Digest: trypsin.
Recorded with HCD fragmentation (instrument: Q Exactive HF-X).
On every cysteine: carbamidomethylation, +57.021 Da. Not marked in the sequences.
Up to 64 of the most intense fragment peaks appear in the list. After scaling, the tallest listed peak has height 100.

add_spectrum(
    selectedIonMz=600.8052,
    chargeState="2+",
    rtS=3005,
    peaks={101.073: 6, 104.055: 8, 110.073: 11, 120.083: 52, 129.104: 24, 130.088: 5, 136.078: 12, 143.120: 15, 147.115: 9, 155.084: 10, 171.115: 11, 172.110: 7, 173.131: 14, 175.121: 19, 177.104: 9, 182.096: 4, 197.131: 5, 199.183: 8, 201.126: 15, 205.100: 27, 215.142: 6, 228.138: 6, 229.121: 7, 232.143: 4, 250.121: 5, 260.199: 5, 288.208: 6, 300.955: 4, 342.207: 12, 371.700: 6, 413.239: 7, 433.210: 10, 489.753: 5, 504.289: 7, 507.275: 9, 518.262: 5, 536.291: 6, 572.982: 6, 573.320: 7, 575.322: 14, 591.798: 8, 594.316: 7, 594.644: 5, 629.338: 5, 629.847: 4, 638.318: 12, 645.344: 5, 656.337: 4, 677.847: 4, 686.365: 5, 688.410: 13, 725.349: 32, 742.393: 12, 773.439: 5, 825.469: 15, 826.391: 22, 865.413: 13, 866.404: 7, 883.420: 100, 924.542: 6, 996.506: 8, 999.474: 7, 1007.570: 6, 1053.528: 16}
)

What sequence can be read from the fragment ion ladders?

Neutral precursor mass: 1199.596 Da, from m/z 600.8052 at charge 2+.

y series read C-terminus first; origin at water plus a proton (19.018):
y1 175.121: +156.103 = R
y? 507.275: +332.154 = an unresolved gap
y? 638.318: +131.043 = M
y? 725.349: +87.031 = S
y? 826.391: +101.042 = T
y? 883.420: +57.029 = G
y? 996.506: +113.086 = L/I
y? 1053.528: +57.022 = G
From the end of the y ladder to the whole peptide (MH+): 147.08 = F

Partial sequence: FGLGTSM[332.154 Da]R. Mass does not tell L from I, so L stands for either.

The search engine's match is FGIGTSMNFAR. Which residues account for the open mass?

NFA accounts for the 332.154 gap (calc. 332.148).
Total: 1199.576 Da calculated, 1199.596 Da from the precursor.

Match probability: 99%
Ions assigned: Imm-M 104.055; Imm-F 120.083; internal GI-CO 143.120; internal GI 171.115; y1 175.121; a2 177.104; b2 205.100; internal GIG 228.138; y8-H2O 2+ 433.210; y9-H2O 2+ 489.753; y4 507.275; y10-H2O 2+ 518.262; precursor-H2O 2+ 591.798; y5 638.318; y6 725.349; y7 826.391; y8-H2O 865.413; y8 883.420; y9 996.506; y10 1053.528